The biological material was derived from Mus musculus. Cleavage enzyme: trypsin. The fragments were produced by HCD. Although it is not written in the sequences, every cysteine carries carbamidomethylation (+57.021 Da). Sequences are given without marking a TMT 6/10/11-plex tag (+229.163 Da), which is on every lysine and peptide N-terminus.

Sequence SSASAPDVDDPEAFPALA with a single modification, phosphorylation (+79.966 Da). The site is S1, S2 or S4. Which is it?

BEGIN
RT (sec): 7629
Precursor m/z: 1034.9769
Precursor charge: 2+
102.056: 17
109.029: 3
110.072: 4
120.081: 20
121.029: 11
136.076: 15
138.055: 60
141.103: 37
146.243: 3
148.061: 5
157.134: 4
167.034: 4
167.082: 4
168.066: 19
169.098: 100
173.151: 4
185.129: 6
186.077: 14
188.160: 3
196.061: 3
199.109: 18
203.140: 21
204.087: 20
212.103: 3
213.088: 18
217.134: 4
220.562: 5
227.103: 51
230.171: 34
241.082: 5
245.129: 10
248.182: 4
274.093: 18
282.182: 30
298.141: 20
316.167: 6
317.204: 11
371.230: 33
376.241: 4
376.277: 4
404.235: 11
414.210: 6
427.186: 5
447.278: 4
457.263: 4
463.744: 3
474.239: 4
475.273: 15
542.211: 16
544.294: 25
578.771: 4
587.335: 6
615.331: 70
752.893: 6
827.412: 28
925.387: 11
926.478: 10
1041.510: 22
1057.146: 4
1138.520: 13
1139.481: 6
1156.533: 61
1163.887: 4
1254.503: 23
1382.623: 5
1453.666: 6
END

S4 bears the modification, and the peptide is SSAS(ph)APDVDDPEAFPALA. Ion evidence (b2 at 404.235 and b3 at 475.273) fits S4, not S2. b1 at 317.204, b2 at 404.235 and b3 at 475.273 can be explained by S4 but not by S1.

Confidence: firm
Assigned peaks: 102.06 (imm. E); 120.08 (imm. F); 185.13 (y2-H2O); 203.14 (y2); 230.17 (cleaved tag); 282.18 (internal PAL); 298.14 (internal PEA); 316.17 (internal AFP); 317.20 (b1); 371.23 (y4); 376.24 (a2); 404.24 (b2); 427.19 (internal PDVD); 447.28 (a3); 457.26 (b3-H2O); 475.27 (b3); 542.21 (internal PDVDD); 544.29 (b4-H3PO4); 615.33 (b5-H3PO4); 827.41 (b7-H3PO4); 925.39 (b7); 926.48 (b8-H3PO4); 1041.51 (b9-H3PO4); 1139.48 (b9); 1156.53 (b10-H3PO4); 1254.50 (b10); 1382.62 (b12-H3PO4); 1453.67 (b13-H3PO4)